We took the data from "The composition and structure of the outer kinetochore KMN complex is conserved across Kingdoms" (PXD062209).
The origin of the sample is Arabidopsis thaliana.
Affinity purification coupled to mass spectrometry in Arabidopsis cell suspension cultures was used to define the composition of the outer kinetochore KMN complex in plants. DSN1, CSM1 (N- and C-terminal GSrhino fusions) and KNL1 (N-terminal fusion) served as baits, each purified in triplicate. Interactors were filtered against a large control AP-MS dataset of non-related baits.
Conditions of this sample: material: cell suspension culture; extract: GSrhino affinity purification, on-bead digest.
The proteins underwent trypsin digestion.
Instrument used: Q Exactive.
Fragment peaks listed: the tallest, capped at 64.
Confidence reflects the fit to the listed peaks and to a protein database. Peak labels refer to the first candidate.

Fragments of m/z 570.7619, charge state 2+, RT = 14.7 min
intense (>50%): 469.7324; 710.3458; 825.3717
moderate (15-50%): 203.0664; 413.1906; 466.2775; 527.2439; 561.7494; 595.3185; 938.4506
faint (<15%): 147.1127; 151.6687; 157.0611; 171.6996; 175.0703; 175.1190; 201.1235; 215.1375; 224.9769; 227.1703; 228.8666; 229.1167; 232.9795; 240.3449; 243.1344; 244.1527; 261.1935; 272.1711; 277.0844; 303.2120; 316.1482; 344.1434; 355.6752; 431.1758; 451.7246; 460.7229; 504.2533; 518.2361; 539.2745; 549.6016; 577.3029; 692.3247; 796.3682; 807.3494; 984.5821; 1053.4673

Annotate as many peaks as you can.
175.12 y1, 303.21 y2, 466.28 y3, 595.32 y4, 710.35 y5, 355.68 y5++, 825.37 y6, 413.19 y6++, 938.45 y7, 469.73 y7++, 1053.47 y8, 527.24 y8++, 203.07 b2, 316.15 b3, 431.18 b4, 577.30 y4-H2O, 692.32 y5-H2O, 807.35 y6-H2O, 460.72 y7-H2O++, 518.24 y8-H2O++, 175.07 a2, 561.75 prec-H2O++, 201.12 internal DL-CO, 229.12 internal DL, 344.14 internal DLD

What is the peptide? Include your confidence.
#1 SDLDDEYKR | 99%

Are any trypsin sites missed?
1 left uncut: after K8.

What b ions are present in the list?
b2, b3 and b4.

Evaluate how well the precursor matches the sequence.
The calculated m/z comes out at 570.7620, for an error of -0.2 ppm.

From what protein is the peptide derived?
At2g44200/F6E13.34 (At2g44200, O64855), residues 318 to 326 (shared; other genes: 1).